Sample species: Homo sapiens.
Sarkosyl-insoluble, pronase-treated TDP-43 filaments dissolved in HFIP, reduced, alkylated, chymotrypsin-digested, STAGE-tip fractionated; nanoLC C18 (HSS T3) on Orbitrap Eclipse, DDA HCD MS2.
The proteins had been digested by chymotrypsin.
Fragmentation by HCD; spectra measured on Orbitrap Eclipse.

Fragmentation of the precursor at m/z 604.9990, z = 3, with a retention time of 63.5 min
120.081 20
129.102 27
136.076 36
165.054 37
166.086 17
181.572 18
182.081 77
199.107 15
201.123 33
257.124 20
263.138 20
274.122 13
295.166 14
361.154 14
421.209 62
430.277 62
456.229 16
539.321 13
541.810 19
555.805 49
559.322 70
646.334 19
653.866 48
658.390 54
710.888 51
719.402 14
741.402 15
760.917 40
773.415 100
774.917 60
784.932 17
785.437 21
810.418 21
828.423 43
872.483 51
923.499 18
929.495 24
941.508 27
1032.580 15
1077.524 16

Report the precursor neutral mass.
First m/z − 1.00728, then × 3: 1811.975 Da.

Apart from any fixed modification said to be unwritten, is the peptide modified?
No modification to report.

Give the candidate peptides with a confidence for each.
AANINKESIVDVEGVVR
P(correct): 99%

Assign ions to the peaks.
773.415 -> y7, 559.322 -> y5, 430.277 -> y4, 658.390 -> y6, 872.483 -> y8, 828.423 -> b8, 941.508 -> b9, 810.418 -> b8-H2O, 257.124 -> b3, 923.499 -> b9-H2O

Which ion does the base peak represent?
For m/z 773.415, the assignment is y7: the last 7 residues (DVEGVVR), charge 1+.

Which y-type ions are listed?
y4, y5, y6, y7 and y8.

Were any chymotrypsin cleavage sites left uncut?
Zero missed sites.

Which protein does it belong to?
Aspartate--tRNA ligase, cytoplasmic (DARS1, P14868), residues 105 to 121.